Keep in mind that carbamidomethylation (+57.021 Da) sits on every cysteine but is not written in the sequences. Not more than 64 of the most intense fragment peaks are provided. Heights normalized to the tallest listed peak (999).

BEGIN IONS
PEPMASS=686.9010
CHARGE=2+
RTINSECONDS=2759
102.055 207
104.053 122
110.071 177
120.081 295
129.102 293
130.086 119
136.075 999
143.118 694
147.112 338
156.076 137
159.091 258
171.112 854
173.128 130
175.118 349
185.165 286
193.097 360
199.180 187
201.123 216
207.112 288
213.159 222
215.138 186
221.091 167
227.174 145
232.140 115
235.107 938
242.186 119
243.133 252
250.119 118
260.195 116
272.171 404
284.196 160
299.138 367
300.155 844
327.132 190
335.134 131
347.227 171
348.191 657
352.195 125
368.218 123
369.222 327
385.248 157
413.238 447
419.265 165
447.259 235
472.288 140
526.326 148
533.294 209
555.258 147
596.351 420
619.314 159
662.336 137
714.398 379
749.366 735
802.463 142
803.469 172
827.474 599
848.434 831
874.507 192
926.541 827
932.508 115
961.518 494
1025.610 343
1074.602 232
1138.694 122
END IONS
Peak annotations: y1 +R (175.118), y2 +P (272.171), y4 +SL (472.288), y7 +LNQ (827.474), y8 +V (926.541), y9 +V (1025.610), y10 +L (1138.694), b2 +YA (235.107), b3 +L (348.191), b4 +V (447.259), a2 (207.112), a4 (419.265), internal ALV (284.196), imm(Y) (136.075)
Best hit: YALVVLNQSLPR
P(correct): 99%
Mods: none; Molecular formula: C63H105N17O17; Measured neutral mass: 1371.787 Da; Stretches of unproven order: Y1-A2, L6-Q8, S9-L10
Likely co-fragmented peptide: GLELLVSEGESIK, charge 2, m/z 687.38; its peaks: y1 (147.112), b2 (171.112), y2 (260.195), b3 (300.155), y3 (347.227), b4 (413.238), b5 (526.326), y5 (533.294), y6 (662.336), y7 (749.366), y8 (848.434), y9 (961.518), y10 (1074.602)

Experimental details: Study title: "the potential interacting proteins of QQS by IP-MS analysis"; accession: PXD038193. In terms of species, the sample is from Arabidopsis thaliana. Experimental condition: material: anthers; time: flower stage 12-15; genotype: wild type; extract: anti-FLAG immunoprecipitation. The digestion used trypsin. MS/MS on LTQ, fragmentation by HCD.